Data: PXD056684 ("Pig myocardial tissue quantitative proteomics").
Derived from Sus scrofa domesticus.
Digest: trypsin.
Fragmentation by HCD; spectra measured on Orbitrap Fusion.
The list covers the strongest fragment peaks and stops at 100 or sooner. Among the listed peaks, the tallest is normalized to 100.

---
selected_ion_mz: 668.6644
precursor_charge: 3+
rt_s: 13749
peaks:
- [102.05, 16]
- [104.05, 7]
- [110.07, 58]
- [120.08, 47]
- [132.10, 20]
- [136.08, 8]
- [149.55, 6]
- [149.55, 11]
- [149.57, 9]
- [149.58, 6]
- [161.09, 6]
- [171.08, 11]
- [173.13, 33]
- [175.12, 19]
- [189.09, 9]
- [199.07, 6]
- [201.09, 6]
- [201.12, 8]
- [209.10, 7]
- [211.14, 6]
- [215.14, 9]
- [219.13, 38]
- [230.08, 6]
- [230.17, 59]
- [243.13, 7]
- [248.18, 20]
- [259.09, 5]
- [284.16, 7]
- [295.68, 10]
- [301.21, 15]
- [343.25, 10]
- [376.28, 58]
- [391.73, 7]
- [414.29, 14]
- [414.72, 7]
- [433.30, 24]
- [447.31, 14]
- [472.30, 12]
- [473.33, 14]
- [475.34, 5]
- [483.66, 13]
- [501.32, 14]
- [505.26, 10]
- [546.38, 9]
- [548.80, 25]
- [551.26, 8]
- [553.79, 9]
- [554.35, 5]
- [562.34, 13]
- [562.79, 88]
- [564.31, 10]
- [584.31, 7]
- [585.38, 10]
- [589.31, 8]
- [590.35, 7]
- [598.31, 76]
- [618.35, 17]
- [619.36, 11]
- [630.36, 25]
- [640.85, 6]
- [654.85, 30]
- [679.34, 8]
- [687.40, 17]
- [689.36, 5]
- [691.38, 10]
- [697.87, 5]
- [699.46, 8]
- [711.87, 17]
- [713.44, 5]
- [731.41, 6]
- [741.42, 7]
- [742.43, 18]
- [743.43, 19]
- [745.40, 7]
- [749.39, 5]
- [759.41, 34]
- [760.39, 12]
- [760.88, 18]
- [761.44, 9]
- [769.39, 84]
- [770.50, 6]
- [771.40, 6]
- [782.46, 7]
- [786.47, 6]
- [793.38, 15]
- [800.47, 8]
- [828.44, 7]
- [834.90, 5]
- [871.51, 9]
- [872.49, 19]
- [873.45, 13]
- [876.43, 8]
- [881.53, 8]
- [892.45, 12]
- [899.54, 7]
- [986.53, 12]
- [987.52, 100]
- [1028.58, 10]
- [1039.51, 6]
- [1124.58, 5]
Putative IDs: {"(tmt)-AISEELDHALNDM(ox)TSI": "99%"}
Mods: a TMT 6/10/11-plex tag on the N-terminus and oxidation on M13 | Elemental formula: C81[13C]4H139N20[15N]O32S | Precursor error: -0.3 ppm | Matched intensity: 52% | Bonds covered: 14 of 15 | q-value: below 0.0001 | Precursor neutral mass: 2002.971 Da | Residues whose order the peaks leave open: M13-T14
Matched peaks:
* 102.05 = imm. E
* 104.05 = imm. M
* 110.07 = imm. H
* 132.10 = y1
* 161.09 = TS-28 internal
* 171.08 = TS-18 internal
* 189.09 = TS internal
* 201.12 = y2-18
* 209.10 = HA internal
* 215.14 = EL-28 internal
* 219.13 = y2
* 230.08 = ND internal
* 230.17 = whole tag
* 243.13 = EL internal
* 259.09 = EE internal
* 301.21 = b1
* 414.29 = b2
* 473.33 = a3
* 501.32 = b3
* 553.79 = b8-18^2
* 562.79 = b8^2
* 589.31 = b9-18^2
* 598.31 = b9^2
* 630.36 = b4
* 654.85 = b10^2
* 711.87 = b11^2
* 731.41 = a5
* 759.41 = b5
* 760.88 = b12-17^2
* 769.39 = b12^2
* 872.49 = b6
* 987.52 = b7
* 1124.58 = b8